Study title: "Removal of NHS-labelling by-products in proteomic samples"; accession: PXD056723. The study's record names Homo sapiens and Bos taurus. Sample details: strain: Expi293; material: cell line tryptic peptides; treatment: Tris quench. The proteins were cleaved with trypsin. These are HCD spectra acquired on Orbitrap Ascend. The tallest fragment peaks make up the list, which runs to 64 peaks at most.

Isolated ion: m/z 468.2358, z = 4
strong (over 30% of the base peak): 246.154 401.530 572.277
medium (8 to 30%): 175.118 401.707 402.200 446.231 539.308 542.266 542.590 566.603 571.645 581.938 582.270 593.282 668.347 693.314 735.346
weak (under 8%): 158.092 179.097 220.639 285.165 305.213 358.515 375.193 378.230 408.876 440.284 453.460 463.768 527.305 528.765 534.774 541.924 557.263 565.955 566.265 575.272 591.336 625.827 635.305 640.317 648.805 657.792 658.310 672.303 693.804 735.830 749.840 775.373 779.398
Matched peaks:
y1-NH3 158.092
y1 175.118
y3-H2O++ 179.097
y2 246.154
intact tag 305.213
y9+++ 358.515
y3 375.193
y10+++ 401.530
y7++ 401.707
b7+++ 408.876
a1 440.284
y4 446.231
y9-NH3++ 528.765
b2 539.308
b11+++ 542.266
y5-H2O 557.263
y5 575.272
y10-NH3++ 593.282
y11-NH3++ 657.792
b3 668.347
y12-NH3++ 693.314
Best candidate: (+304.21)-YAEERDRAEAEAR - 99%
Chemical formula: C71[13C]7H125N23[15N]2O28
Calculated monoisotopic mass: 1868.9301 Da
Mass error: -8.6 ppm
Share of listed intensity explained: 47%
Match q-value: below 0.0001